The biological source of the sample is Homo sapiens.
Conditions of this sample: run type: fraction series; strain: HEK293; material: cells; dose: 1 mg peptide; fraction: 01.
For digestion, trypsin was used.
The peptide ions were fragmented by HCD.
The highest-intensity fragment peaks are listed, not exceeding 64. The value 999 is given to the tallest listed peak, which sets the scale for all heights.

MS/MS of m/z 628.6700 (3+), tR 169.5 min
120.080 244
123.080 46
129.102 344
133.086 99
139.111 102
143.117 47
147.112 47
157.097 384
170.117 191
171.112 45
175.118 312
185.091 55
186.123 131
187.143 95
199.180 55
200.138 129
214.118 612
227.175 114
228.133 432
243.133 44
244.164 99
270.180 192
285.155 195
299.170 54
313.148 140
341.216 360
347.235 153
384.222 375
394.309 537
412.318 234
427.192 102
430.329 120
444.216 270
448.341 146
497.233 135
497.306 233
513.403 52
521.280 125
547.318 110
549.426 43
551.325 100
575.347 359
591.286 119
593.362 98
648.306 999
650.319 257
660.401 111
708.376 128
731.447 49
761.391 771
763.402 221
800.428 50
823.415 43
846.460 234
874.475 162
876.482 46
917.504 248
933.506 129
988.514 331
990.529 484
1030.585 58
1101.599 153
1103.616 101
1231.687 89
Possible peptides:
1. [Carbamyl]-AVAPSPSGAIGGLLEQFAR (prob. 0.99)
Mods: carbamylation on the N-terminus
Chemical formula: C83H134N24O26
Theoretical neutral mass: 1882.9901 Da
Cleavages seen: 12 of 18
Protein's organism: Homo sapiens
Precursor neutral mass: 1882.988 Da
Identified fragments: 214.118 b2 | 990.529 y9 | 228.133 int(IGG) | 341.216 int(IGGL) | 175.118 y1 | 650.319 y5 | 120.080 imm. F | 763.402 y6 | 285.155 b3 | 313.148 int(PSGA) | 497.233 int(PSPSGA) | 186.123 a2 | 933.506 y8 | 708.376 y14++ | 521.280 y4 | 1103.616 y10 | 1231.687 y12 | 299.170 int(GAIG) | 800.428 y16++ | 876.482 y7